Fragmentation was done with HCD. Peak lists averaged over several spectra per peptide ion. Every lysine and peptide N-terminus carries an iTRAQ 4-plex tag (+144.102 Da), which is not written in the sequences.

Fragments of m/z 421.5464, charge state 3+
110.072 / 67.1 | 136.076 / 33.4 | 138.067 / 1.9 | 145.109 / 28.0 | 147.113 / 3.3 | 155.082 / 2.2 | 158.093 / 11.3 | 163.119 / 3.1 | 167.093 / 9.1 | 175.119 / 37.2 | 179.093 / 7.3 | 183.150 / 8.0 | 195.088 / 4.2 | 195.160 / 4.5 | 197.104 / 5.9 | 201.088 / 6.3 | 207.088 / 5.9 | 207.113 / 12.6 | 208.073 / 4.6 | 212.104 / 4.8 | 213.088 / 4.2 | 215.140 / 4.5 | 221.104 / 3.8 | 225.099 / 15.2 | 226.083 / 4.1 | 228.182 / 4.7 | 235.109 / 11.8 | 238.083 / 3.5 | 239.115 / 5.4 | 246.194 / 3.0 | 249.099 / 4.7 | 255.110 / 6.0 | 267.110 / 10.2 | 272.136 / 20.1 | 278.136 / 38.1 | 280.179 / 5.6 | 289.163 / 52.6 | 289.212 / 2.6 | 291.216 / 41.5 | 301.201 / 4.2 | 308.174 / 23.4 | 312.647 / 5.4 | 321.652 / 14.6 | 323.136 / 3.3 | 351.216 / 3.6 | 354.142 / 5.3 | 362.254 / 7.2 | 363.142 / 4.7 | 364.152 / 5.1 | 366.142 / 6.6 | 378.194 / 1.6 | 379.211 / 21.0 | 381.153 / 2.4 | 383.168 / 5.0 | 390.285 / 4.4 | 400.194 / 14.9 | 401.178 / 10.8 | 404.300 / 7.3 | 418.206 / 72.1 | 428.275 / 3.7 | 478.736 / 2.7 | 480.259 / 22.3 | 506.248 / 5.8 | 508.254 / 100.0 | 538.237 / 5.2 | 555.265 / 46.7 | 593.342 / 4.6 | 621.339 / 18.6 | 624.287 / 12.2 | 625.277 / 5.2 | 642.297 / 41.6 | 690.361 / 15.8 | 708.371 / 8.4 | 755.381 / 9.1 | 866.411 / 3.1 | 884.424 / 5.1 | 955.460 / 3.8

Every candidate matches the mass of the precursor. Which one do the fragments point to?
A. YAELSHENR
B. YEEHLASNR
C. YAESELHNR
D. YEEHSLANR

Answer: A

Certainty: secure
Assigned peaks: b(3) (508.254); y(3) (418.206); immonium H (110.072); y(2) (289.163); y(4) (555.265); y(5) (642.297); y(4)(2+) (278.136); y(1) (175.119); immonium Y (136.076); tag ion (145.109); b(1) (308.174); a(3) (480.259); b(2) (379.211); y(2)-NH3 (272.136); b(4) (621.339); b(5)-H2O (690.361); internal-SH (225.099); y(3)-H2O (400.194); y(5)(2+) (321.652); y(5)-H2O (624.287); y(1)-NH3 (158.093); y(3)-NH3 (401.178); internal-HE (267.110); y(6) (755.381); b(5) (708.371); internal-AE (201.088); internal-SH-CO (197.104); internal-SH-H2O (207.088); a(1) (280.179); y(5)-H2O(2+) (312.647); internal-HE-CO (239.115); internal-SHE (354.142); y(4)-NH3 (538.237); y(5)-NH3 (625.277); y(7) (884.424); internal-HE-H2O (249.099); internal-HEN-H2O (363.142); a(4) (593.342); y(8) (955.460); a(2) (351.216); y(7)-H2O (866.411); b(7)-H2O(2+) (478.736); internal-HEN (381.153); y(6)(2+) (378.194)